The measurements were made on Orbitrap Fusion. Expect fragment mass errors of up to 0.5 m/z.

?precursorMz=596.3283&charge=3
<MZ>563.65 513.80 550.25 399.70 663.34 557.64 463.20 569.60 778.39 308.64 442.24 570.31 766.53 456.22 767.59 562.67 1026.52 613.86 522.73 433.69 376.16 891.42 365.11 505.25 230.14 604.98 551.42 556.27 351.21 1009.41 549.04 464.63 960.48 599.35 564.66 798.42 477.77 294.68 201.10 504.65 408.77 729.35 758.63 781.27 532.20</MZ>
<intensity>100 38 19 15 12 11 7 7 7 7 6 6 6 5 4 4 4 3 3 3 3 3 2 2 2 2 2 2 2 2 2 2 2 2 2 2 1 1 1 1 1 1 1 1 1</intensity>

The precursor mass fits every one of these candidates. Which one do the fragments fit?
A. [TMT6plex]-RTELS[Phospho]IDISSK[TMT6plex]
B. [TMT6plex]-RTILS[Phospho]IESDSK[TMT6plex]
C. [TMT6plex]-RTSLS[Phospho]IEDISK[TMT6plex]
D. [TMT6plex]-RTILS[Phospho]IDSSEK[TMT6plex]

A

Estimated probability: 0.99
Assignments: 376.16 y1 +K[TMT6plex]; 463.20 y2 +S; 550.25 y3 +S; 663.34 y4 +I; 778.39 y5 +D; 891.42 y6 +I; 308.64 b3 2+ +[TMT6plex]-RTE; 729.35 b4 +L; 365.11 b4 2+; 1009.41 b6 +S[Phospho]I; 505.25 b6 2+; 562.67 b7 2+ +D; 960.48 y7-H3PO4; 798.42 b5-H3PO4; 399.70 b5-H3PO4 2+; 456.22 b6-H3PO4 2+; 1026.52 b7-H3PO4; 513.80 b7-H3PO4 2+; 570.31 b8-H3PO4 2+; 613.86 b9-H3PO4 2+; 563.65 precursor-H3PO4 3+; 551.42 y3 isotope